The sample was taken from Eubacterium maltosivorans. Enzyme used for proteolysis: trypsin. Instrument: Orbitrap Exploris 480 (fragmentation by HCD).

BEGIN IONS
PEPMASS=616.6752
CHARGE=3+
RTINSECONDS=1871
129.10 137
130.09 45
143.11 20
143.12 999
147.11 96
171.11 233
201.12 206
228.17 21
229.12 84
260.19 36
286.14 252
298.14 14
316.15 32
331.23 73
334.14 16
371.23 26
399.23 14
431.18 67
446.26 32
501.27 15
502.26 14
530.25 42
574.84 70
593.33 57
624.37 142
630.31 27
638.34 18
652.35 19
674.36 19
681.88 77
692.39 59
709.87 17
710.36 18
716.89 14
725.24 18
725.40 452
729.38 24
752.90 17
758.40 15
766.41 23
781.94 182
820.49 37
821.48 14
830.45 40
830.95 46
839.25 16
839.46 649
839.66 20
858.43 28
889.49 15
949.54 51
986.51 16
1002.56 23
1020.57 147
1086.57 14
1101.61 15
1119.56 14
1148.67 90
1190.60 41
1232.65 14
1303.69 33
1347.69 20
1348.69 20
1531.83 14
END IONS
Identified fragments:
147.11 y1 +K
260.19 y2 +I
331.23 y3 +A
446.26 y4 +D
593.33 y5 +F
692.39 y6 +V
820.49 y7 +K
949.54 y8 +E
1020.57 y9 +A
1148.67 y10 +K
574.84 y10^2+
624.37 y11^2+ +V
681.88 y12^2+ +D
725.40 y13^2+ +S
781.94 y14^2+ +I
839.46 y15^2+ +D
171.11 b2 +GI
286.14 b3 +D
399.23 b4 +I
129.10 y1-18
130.09 y1-17
1002.56 y9-18
830.45 y15-18^2+
830.95 y15-17^2+
143.12 a2
371.23 a4
201.12 int. IS
228.17 int. VK
229.12 int. ID
298.14 int. DIS-18
316.15 int. DIS
334.14 int. FDA
431.18 int. DISD
Likeliest peptide: GIDISDVKAEKVFDAIK
Estimated probability: 99%
Formula: C83H138N20O27
Calculated monoisotopic mass: 1847.0040 Da
Share of listed intensity explained: 88%
Bonds covered: 15 of 16
Protein match: Trimethylamine methyltransferase (CPZ25_013865, A0A4P9C9U6)
Location: 387-403
Species: Eubacterium maltosivorans
Neutral mass: 1847.004 Da